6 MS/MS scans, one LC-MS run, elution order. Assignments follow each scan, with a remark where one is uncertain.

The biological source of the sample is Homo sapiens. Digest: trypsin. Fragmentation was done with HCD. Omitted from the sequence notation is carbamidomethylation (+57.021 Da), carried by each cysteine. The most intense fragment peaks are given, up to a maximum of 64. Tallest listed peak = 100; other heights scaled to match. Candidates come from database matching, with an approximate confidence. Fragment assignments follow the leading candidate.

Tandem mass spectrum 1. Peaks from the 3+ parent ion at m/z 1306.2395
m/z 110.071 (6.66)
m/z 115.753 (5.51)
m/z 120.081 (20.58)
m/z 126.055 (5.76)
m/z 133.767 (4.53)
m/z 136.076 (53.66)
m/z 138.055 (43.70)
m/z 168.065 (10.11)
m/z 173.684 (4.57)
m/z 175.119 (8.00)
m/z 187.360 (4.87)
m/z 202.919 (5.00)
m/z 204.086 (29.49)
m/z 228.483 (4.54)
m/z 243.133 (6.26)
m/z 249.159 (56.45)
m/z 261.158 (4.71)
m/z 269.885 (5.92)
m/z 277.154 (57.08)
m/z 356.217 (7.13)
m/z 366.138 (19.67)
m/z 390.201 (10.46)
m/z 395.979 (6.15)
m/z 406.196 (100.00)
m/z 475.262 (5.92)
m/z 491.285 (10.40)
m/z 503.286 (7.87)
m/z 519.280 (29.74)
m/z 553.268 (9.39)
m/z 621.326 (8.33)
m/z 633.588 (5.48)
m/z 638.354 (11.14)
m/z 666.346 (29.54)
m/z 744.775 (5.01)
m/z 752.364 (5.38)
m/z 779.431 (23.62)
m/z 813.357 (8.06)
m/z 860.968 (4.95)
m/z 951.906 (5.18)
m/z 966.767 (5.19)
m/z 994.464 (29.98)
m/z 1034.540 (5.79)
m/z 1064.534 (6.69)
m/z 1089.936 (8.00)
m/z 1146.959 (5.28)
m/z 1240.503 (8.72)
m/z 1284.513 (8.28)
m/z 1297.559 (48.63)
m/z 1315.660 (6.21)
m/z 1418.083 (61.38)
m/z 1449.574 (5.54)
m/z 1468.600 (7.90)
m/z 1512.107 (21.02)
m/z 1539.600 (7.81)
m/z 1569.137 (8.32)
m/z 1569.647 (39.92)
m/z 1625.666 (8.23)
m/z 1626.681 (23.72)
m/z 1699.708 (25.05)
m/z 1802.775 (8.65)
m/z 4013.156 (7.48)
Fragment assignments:
* 175.119 = y(1)
* 475.262 = y(5)
* 752.364 = y(8)
* 994.464 = y(10)
* 1297.559 = y(13)
* 813.357 = y(16)(2+)
* 951.906 = y(19)(2+)
* 1240.503 = y(26)(2+)
* 1418.083 = y(31)(2+)
* 1468.600 = y(32)(2+)
* 1512.107 = y(33)(2+)
* 1569.647 = y(34)(2+)
* 1699.708 = y(36)(2+)
* 277.154 = b(2)
* 406.196 = b(3)
* 519.280 = b(4)
* 666.346 = b(5)
* 779.431 = b(6)
* 1064.534 = b(9)-H2O
* 249.159 = a(2)
* 491.285 = a(4)
* 638.354 = a(5)
* 243.133 = int IE
* 261.158 = int LF
* 356.217 = int IEL
* 390.201 = int ELF
* 503.286 = int IELF
* 120.081 = imm(F)
* 136.076 = imm(Y)
Best candidate: YIELFLN[+0.9840]STPGGGSGMGGSGMGGYGRDGMDNQGGYGSVGR - strong, 90%
Modified residues: deamidation on N7
Residues the ladder does not order: Y1-I2, P10-S14, G15-M21, G22-Y24, G25-D27, G28-D30, N31-Q32, G33-Y35, G36-G39

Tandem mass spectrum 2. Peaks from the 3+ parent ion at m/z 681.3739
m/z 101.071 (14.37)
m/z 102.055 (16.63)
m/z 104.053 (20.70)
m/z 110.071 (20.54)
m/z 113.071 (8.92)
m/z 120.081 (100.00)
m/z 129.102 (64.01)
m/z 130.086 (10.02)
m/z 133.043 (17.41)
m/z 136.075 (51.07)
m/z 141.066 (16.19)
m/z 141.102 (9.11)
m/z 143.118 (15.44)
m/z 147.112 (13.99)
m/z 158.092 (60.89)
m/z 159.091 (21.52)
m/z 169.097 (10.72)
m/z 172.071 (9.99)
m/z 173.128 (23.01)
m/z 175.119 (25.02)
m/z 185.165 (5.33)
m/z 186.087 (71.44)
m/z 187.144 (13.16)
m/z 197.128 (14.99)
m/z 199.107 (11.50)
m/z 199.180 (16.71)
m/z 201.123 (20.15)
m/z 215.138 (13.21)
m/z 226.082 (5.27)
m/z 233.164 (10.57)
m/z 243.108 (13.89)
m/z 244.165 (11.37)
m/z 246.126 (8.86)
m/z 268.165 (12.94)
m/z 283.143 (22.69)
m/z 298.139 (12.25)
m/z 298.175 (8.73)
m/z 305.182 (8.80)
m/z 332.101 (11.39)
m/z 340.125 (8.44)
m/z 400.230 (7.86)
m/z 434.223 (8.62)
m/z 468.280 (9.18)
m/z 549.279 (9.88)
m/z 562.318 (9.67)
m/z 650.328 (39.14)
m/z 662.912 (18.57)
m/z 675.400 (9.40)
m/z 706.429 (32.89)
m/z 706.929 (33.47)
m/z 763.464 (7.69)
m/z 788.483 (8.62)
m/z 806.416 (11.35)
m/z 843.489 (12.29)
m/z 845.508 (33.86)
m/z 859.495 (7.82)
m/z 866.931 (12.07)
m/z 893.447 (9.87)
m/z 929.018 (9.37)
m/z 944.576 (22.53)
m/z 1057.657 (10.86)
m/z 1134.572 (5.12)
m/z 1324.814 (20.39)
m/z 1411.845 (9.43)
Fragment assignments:
* 147.112 = y(1)
* 305.182 = y(3)
* 434.223 = y(4)
* 562.318 = y(5)
* 675.400 = y(6)
* 788.483 = y(7)
* 845.508 = y(8)
* 944.576 = y(9)
* 1057.657 = y(10)
* 1324.814 = y(13)
* 662.912 = y(13)(2+)
* 1411.845 = y(14)
* 706.429 = y(14)(2+)
* 186.087 = b(2)
* 243.108 = b(3)
* 129.102 = y(1)-H2O
* 130.086 = y(1)-NH3
* 226.082 = b(3)-NH3
* 340.125 = b(4)-NH3
* 158.092 = a(2)
* 268.165 = int PAV
* 298.175 = int LSP
* 332.101 = int GNC
* 102.055 = imm(E)
* 133.043 = imm(C(cam))
* 706.929 = y(14)(2+) M+1
Best candidate: NAGNCLSPAVIVGLLKEASK at M+1 - moderate, 65% or NAGN[+0.9840]CLSPAVIVGLLKEASK - very weak, 20%
The 1 Da shift has two readings: isotope or deamidation.

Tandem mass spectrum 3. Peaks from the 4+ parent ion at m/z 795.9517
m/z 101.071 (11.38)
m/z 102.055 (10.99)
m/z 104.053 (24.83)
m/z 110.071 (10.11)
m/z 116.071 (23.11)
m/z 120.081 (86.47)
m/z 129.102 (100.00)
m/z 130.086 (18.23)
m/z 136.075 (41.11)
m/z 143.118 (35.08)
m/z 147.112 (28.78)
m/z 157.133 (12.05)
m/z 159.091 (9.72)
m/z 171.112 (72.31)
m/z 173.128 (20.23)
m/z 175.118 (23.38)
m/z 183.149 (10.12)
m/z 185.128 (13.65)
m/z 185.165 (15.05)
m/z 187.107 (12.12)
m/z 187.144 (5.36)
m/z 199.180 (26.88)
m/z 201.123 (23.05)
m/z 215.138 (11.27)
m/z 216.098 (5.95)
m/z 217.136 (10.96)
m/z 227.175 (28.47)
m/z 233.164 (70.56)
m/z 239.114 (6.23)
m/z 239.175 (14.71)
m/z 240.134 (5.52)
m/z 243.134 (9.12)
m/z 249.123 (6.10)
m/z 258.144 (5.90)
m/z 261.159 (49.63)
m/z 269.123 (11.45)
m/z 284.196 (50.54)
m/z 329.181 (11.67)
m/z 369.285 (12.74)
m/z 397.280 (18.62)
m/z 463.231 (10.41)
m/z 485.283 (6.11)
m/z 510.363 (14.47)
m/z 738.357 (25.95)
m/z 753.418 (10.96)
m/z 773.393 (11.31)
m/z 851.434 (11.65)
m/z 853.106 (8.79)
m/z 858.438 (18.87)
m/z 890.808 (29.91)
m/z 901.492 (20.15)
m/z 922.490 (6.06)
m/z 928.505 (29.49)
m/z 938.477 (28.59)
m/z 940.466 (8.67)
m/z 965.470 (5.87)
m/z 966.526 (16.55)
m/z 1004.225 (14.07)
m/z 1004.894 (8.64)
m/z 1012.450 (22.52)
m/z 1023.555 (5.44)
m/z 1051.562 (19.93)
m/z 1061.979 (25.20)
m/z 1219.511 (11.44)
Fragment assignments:
* 147.112 = y(1)
* 901.492 = y(8)
* 858.438 = y(15)(2+)
* 922.490 = y(16)(2+)
* 853.106 = y(22)(3+)
* 890.808 = y(23)(3+)
* 928.505 = y(24)(3+)
* 171.112 = b(2)
* 284.196 = b(3)
* 397.280 = b(4)
* 510.363 = b(5)
* 129.102 = y(1)-H2O
* 130.086 = y(1)-NH3
* 258.144 = y(2)-H2O
* 329.181 = y(3)-H2O
* 143.118 = a(2)
* 369.285 = a(4)
* 102.055 = imm(E)
* 104.053 = imm(M)
* 120.081 = imm(F)
Best candidate: VALLLLEKEVLDKNDMVELLGPRPFAEK at M+1 - strong, 90%
Modified residues: none
Residues the ladder does not order: V1-A2, E7-D12, N14-L20, G21-E27

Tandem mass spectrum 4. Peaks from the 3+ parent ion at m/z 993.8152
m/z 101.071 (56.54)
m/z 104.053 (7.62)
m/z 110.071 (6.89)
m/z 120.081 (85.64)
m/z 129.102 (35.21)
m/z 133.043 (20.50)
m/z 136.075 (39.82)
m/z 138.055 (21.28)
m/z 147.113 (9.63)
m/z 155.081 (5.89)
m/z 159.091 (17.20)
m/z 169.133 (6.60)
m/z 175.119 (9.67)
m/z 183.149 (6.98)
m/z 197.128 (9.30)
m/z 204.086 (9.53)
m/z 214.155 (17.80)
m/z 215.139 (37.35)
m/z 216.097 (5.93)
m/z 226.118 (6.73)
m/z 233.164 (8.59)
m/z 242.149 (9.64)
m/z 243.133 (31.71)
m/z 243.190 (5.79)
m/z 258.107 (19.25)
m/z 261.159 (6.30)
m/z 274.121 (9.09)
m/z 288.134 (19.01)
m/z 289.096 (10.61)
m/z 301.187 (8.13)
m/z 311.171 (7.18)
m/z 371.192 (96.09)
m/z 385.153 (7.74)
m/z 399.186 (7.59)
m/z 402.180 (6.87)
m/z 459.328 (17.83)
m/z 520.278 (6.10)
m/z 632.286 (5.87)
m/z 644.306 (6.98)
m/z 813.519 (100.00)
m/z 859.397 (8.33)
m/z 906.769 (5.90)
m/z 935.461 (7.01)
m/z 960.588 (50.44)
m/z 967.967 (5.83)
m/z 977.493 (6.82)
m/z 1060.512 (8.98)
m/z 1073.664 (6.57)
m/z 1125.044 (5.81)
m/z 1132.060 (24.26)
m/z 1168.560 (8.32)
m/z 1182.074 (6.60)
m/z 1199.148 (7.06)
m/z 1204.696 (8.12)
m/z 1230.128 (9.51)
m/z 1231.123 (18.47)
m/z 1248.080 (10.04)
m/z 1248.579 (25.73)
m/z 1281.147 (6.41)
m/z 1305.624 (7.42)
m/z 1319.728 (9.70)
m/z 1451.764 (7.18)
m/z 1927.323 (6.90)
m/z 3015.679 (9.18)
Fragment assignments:
* 147.113 = y(1)
* 459.328 = y(4)
* 813.519 = y(8)
* 960.588 = y(9)
* 1073.664 = y(10)
* 1319.728 = y(12)
* 1060.512 = y(18)(2+)
* 1248.080 = y(22)(2+)
* 243.133 = b(2)
* 371.192 = b(3)
* 644.306 = b(5)
* 859.397 = b(8)
* 129.102 = y(1)-H2O
* 215.139 = a(2)
* 155.081 = int PG
* 214.155 = int QL-CO
* 216.097 = int SGA
* 233.164 = int LF-CO
* 242.149 = int QL
* 258.107 = int EQ
* 261.159 = int LF
* 274.121 = int LC
* 289.096 = int CQ
* 402.180 = int QLC
* 101.071 = imm(Q)
* 104.053 = imm(M)
* 120.081 = imm(F)
* 133.043 = imm(C(cam))
* 136.075 = imm(Y)
* 1248.579 = y(22)(2+) M+1
Best candidate: IEQLCSGAAYCQFMDMLFPGSIALKK at M+1 - weak, 50% or IEQLCSGAAYCQ[+0.9840]FMDMLFPGSIALKK - weak, 40%
The 1 Da shift has two readings: isotope or deamidation.

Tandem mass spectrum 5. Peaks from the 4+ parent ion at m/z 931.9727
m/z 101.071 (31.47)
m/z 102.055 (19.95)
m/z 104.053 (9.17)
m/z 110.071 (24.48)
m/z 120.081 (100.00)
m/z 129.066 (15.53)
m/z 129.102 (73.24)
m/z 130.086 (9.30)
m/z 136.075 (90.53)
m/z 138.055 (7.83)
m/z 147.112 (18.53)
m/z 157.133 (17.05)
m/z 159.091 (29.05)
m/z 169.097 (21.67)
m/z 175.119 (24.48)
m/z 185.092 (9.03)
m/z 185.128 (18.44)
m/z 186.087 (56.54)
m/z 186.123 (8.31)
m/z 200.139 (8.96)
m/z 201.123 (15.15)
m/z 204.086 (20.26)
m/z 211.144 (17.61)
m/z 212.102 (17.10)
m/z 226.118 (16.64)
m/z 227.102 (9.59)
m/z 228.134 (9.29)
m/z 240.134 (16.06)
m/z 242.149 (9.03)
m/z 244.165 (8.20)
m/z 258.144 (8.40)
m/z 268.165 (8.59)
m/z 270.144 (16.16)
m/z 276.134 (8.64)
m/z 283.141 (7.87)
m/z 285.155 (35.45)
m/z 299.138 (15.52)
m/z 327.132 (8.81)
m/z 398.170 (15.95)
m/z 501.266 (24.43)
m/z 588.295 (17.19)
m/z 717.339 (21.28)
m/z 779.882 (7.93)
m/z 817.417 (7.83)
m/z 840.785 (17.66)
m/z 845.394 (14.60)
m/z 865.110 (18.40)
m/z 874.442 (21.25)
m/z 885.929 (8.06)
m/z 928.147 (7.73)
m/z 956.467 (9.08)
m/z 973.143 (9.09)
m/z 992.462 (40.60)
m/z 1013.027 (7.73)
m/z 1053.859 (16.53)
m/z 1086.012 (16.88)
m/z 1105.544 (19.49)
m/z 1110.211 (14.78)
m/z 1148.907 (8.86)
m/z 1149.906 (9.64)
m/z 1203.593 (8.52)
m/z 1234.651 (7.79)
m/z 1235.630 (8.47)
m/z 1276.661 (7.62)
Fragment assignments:
* 147.112 = y(1)
* 501.266 = y(4)
* 588.295 = y(5)
* 717.339 = y(6)
* 845.394 = y(7)
* 992.462 = y(8)
* 1105.544 = y(9)
* 186.087 = b(2)
* 285.155 = b(3)
* 1013.027 = b(17)(2+)
* 817.417 = b(20)(3+)
* 129.102 = y(1)-H2O
* 130.086 = y(1)-NH3
* 258.144 = y(2)-NH3
* 185.092 = int SP
* 200.139 = int QV-CO
* 227.102 = int PE
* 228.134 = int QV
* 276.134 = int FQ
* 101.071 = imm(Q)
* 102.055 = imm(E)
* 110.071 = imm(H)
* 120.081 = imm(F)
* 136.075 = imm(Y)
Best candidate: GQVLFDKVCEHLN[+0.9840]LLEKDYFGLLFQESPEQK - weak, 55% or GQVLFDKVCEHLNLLEKDYFGLLFQESPEQK at M+1 - very weak, 30%
The 1 Da shift has two readings: isotope or deamidation.

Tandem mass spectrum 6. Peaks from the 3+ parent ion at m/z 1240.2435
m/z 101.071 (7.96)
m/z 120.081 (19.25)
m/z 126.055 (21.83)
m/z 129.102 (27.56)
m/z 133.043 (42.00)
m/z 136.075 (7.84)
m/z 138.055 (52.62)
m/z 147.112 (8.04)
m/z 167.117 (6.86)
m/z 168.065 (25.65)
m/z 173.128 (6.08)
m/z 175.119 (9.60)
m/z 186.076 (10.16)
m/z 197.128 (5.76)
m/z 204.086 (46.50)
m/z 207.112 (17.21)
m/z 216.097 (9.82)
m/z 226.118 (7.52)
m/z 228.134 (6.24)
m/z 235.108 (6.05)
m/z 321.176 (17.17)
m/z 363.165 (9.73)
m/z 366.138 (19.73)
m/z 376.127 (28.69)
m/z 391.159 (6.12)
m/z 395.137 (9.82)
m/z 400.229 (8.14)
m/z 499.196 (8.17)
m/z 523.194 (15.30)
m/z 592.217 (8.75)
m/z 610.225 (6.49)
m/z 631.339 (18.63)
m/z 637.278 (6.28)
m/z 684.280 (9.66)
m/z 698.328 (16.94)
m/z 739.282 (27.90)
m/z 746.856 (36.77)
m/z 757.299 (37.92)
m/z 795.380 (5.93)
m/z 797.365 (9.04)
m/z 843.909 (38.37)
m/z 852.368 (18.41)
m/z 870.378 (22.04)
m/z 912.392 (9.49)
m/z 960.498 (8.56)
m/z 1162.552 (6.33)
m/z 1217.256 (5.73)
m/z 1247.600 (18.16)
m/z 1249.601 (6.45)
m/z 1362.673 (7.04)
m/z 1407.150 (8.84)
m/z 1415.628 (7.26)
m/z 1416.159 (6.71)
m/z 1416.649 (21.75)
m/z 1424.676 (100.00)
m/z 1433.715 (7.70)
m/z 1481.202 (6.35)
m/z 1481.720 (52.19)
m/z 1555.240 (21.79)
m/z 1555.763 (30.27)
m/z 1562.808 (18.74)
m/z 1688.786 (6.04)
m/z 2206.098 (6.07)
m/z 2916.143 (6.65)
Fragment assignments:
* 147.112 = y(1)
* 321.176 = y(3)
* 631.339 = y(6)
* 960.498 = y(9)
* 1162.552 = y(11)
* 1249.601 = y(12)
* 1362.673 = y(13)
* 1433.715 = y(14)
* 1247.600 = y(23)(2+)
* 1481.720 = y(27)(2+)
* 1555.240 = y(28)(2+)
* 235.108 = b(2)
* 395.137 = b(3)
* 610.225 = b(5)
* 757.299 = b(6)
* 870.378 = b(7)
* 129.102 = y(1)-H2O
* 1416.159 = y(26)-H2O(2+)
* 1416.649 = y(26)-NH3(2+)
* 592.217 = b(5)-H2O
* 739.282 = b(6)-H2O
* 852.368 = b(7)-H2O
* 207.112 = a(2)
* 363.165 = int SQF
* 376.127 = int CSQ
* 523.194 = int FCSQ
* 101.071 = imm(Q)
* 120.081 = imm(F)
* 133.043 = imm(C(cam))
Best candidate: SFCSQFLPEEQ[+0.9840]AEIDQLFDALSSDKNSPNVSSK - weak, 40% or SFCSQFLPEEQAEIDQ[+0.9840]LFDALSSDKNSPNVSSK - very weak, 35% or SFCSQFLPEEQAEIDQLFDALSSDKNSPNVSSK at M+1 - very weak, 10%